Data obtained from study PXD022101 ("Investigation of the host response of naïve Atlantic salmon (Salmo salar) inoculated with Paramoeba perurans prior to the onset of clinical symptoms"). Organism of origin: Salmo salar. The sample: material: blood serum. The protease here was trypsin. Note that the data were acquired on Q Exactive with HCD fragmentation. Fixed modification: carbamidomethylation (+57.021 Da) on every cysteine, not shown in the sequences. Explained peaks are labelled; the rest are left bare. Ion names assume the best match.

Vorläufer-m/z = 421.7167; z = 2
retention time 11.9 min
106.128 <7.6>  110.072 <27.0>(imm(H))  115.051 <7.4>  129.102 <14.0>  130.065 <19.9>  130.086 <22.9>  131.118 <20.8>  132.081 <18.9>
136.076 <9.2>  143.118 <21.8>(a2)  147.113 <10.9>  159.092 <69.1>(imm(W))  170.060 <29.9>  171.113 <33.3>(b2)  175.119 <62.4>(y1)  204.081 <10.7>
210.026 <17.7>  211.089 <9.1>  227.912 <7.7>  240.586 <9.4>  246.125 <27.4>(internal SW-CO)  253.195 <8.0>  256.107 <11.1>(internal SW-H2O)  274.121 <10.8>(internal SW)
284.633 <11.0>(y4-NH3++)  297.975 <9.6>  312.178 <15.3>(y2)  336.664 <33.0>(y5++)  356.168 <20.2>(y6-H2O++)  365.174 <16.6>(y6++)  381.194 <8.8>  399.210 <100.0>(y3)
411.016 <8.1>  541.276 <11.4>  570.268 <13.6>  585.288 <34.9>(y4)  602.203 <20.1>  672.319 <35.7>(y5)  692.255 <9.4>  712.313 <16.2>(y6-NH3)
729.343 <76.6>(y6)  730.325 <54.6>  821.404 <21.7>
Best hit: LGSWSHR
Confidence: 99%
Not ruled out: none in contention
Calculated mass: 841.4195 Da | Error: -0.8 ppm | Matched intensity: 62% | Cleavages seen: 6 of 6 | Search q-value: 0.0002 | Species: Salmo salar | Observed mass: 841.419 Da | Stretches of unproven order: none